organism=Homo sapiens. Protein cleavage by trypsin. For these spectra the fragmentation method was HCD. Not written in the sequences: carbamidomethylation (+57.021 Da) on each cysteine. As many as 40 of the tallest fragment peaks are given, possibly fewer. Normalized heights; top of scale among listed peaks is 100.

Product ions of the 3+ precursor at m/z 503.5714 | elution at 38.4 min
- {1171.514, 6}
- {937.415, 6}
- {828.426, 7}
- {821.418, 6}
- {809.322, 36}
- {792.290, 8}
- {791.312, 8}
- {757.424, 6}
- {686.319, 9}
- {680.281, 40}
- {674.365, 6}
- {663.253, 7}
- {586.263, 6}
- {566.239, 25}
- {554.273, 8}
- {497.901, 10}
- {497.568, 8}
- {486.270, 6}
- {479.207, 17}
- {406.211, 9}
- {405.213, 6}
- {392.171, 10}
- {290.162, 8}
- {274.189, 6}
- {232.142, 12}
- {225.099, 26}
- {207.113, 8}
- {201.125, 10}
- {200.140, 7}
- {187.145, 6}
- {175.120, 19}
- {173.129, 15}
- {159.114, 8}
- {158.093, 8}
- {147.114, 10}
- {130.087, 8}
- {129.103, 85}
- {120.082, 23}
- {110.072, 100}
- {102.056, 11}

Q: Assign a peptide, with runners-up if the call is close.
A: HSISFKENSSCGR
Certainty: 99%

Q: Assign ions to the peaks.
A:
102.056 immonium E
110.072 immonium H
120.082 immonium F
158.093 y1-NH3
173.129 internal SI-CO
175.120 y1
201.125 internal SI
225.099 b2
232.142 y2
392.171 y3
405.213 internal FKE
406.211 b7-H2O²⁺
479.207 y4
497.568 parent-H2O³⁺
497.901 parent-NH3³⁺
554.273 b5-H2O
566.239 y5
586.263 y10²⁺
663.253 y6-NH3
680.281 y6
686.319 y12²⁺
791.312 y7-H2O
792.290 y7-NH3
809.322 y7
937.415 y8
1171.514 y10

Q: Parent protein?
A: AP-3 complex subunit mu-1 (AP3M1, Q9Y2T2), residues 278 to 290.